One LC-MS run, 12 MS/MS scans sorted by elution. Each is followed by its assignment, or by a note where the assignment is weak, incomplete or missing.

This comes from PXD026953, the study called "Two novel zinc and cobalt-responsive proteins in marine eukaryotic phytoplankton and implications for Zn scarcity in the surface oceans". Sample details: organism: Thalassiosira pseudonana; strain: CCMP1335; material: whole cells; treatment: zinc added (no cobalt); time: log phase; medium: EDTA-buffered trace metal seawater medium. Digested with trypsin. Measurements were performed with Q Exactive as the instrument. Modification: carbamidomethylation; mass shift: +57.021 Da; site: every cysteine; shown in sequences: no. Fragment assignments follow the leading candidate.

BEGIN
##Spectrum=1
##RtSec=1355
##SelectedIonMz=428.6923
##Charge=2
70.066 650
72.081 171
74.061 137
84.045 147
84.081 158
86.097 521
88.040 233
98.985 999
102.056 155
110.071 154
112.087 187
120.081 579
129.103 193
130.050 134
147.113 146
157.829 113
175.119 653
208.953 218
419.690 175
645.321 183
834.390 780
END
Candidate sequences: unknown

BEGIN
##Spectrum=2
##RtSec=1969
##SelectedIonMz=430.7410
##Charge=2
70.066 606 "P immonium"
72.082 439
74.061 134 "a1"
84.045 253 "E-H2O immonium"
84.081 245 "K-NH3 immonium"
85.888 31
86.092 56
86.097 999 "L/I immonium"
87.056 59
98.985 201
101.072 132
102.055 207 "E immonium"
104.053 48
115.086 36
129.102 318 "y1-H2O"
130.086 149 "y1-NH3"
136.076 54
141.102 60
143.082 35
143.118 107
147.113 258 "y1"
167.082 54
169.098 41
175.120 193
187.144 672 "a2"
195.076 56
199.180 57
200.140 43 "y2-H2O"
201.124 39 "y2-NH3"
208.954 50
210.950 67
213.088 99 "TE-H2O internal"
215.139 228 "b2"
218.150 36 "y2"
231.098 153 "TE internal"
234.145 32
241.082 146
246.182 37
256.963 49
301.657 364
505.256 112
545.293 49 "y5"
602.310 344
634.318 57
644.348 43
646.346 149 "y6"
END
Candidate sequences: {"TLTPTEAK": "likely, 65%"}

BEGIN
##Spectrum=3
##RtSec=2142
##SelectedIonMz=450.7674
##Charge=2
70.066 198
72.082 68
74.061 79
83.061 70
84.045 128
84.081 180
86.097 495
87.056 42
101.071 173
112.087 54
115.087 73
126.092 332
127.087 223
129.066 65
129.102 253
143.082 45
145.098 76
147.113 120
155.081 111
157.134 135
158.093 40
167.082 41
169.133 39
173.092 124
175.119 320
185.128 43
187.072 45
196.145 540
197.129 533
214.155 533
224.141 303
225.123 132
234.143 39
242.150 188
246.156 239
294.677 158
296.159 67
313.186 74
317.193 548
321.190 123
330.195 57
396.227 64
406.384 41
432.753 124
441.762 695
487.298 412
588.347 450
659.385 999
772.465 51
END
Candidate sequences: no reliable match

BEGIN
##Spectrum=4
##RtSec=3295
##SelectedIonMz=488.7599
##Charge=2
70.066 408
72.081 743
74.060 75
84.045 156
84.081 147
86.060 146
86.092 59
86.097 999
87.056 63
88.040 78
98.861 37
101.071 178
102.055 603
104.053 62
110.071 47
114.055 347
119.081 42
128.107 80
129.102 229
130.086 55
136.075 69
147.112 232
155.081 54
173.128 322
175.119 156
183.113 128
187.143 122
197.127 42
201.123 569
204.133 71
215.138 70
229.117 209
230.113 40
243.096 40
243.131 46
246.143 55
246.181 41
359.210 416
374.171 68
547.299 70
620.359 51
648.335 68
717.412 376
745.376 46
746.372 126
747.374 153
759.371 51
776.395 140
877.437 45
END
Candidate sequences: no reliable match

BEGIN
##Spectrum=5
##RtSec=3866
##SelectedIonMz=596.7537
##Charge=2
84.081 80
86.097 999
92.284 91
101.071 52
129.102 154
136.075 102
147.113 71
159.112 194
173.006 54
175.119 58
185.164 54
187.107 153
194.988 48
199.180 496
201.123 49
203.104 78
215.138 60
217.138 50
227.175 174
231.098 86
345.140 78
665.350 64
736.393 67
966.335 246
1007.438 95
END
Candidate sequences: unidentified

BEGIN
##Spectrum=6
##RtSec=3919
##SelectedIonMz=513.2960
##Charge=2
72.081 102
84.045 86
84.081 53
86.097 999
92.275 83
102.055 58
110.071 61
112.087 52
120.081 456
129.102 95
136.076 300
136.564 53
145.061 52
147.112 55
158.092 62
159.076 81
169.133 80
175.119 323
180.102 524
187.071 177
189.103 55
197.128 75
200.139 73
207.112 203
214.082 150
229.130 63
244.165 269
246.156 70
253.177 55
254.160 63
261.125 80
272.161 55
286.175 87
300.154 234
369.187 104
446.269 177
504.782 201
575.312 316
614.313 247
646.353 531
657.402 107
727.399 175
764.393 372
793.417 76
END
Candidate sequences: no confident match

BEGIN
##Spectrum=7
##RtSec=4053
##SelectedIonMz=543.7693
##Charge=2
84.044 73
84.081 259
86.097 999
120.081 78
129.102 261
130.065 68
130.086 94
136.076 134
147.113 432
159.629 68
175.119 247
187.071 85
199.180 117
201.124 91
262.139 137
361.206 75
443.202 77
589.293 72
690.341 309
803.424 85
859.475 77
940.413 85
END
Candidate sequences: none found

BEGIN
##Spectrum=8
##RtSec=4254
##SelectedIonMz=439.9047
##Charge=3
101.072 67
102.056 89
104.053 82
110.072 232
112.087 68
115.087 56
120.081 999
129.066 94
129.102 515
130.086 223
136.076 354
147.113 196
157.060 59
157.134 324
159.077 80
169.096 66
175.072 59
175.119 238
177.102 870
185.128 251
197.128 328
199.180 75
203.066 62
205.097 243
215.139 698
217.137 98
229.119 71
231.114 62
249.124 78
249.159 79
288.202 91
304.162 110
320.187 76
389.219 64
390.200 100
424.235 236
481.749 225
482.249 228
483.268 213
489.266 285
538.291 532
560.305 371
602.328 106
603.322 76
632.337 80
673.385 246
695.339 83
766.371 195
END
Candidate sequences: no peptide assigned

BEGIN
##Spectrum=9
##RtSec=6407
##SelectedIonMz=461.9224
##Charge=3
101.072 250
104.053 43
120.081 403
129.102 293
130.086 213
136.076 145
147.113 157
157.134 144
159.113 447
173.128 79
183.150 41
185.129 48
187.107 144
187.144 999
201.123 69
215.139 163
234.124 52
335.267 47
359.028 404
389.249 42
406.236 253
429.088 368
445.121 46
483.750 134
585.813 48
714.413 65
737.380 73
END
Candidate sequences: none found

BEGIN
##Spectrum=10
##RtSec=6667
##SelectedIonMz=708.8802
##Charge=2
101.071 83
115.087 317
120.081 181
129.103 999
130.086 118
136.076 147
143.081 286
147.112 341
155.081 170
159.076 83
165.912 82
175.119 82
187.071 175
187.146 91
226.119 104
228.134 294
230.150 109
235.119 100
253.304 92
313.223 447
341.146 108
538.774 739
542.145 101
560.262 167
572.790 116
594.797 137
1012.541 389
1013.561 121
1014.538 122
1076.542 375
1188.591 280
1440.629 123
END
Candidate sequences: no peptide assigned

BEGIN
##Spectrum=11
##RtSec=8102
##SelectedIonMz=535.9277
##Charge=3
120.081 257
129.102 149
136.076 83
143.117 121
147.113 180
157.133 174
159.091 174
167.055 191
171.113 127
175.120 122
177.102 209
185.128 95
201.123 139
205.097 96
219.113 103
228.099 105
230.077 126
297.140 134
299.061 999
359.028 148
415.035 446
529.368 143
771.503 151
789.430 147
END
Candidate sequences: unknown

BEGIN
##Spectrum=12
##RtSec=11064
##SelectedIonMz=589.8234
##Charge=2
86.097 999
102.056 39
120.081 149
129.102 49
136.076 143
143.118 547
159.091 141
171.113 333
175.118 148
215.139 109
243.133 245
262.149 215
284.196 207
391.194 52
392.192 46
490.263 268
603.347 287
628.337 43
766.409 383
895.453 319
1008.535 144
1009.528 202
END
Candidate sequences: unassigned